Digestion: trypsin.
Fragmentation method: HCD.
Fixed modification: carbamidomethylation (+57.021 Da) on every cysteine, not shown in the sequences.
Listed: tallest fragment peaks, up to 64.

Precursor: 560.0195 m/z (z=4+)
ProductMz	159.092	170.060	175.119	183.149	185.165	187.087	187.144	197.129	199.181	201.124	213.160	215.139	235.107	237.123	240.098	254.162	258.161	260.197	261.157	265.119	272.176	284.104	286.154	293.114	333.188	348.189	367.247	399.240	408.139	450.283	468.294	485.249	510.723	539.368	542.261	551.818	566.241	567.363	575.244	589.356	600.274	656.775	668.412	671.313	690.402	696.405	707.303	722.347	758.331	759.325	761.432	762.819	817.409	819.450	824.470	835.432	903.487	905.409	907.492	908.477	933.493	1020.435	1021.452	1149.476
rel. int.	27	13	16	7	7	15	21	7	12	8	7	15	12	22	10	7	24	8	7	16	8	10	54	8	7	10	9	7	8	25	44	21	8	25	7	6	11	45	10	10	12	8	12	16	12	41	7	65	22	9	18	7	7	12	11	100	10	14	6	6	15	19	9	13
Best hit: RPLTVEQTYEDFSADHSNK - 99%
Modifications: none
Calculated monoisotopic mass: 2236.0396 Da
Explained intensity: 40%
Bonds covered: 15 of 18
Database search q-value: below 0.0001
Residues whose order the peaks leave open: R1-P2, F12-S13, N18-K19
Peak identities: b3-H2O^2 = 175.119, b2 = 254.162, y2 = 261.157, y3 = 348.189, b3 = 367.247, internal-YED = 408.139, b4-H2O = 450.283, b4 = 468.294, y4 = 485.249, y9^2 = 510.723, a5 = 539.368, y10-H2O^2 = 566.241, b5 = 567.363, y10^2 = 575.244, y5 = 600.274, y11^2 = 656.775, a6 = 668.412, y6 = 671.313, b6 = 696.405, y12^2 = 707.303, y13-NH3^2 = 762.819, b7 = 824.470, y8 = 905.409, b8-H2O = 907.492, b8-NH3 = 908.477, y9 = 1020.435, y10 = 1149.476